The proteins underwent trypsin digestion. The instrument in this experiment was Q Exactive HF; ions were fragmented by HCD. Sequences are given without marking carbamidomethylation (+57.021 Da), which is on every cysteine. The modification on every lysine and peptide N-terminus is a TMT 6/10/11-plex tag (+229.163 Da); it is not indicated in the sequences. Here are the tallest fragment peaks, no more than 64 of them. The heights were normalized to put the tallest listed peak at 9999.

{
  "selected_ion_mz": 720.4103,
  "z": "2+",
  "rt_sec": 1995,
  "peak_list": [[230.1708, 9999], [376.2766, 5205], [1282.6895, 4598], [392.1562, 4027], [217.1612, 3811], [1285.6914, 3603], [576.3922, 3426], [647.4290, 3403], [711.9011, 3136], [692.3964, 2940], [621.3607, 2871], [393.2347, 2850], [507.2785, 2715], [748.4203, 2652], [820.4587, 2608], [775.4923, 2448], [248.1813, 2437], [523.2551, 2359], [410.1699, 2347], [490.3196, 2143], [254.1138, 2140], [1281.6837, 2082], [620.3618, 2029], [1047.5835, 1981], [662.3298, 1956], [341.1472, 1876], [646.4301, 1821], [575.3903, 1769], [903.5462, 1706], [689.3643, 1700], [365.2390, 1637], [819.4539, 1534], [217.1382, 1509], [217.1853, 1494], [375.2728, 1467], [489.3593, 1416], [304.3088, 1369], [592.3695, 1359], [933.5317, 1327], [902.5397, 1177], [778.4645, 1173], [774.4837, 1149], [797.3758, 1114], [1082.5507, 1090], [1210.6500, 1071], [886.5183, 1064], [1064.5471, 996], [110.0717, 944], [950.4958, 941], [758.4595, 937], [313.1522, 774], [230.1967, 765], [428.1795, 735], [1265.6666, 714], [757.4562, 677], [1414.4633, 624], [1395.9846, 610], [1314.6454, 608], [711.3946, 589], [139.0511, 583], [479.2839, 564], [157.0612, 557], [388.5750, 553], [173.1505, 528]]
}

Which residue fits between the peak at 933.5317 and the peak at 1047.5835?
Delta = 114.0518; match: asparagine (N) (residue mass 114.0429).

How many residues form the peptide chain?
The peptide has 8 residues.

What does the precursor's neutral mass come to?
The expression (m/z − 1.00728) × 2 evaluates to 1438.806 Da.

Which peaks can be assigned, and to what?
y_1 +K = 376.2766; y_2 +N = 490.3196; y_3 +M = 621.3607; y_4 +A = 692.3964; y_5 +Q = 820.4587; y_6 +L = 933.5317; y_7 +N = 1047.5835; b_1 +Y = 393.2347; b_2 +N = 507.2785; b_3 +L = 620.3618; b_4 +Q = 748.4203; b_5 +A = 819.4539; b_6 +M = 950.4958; b_7 +N = 1064.5471; a_1 = 365.2390; a_2 = 479.2839; a_3 = 592.3695; prec-17^2 = 711.9011; cleaved tag = 230.1708

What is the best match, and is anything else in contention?
YNLQAMNK
Confidence in the match: confident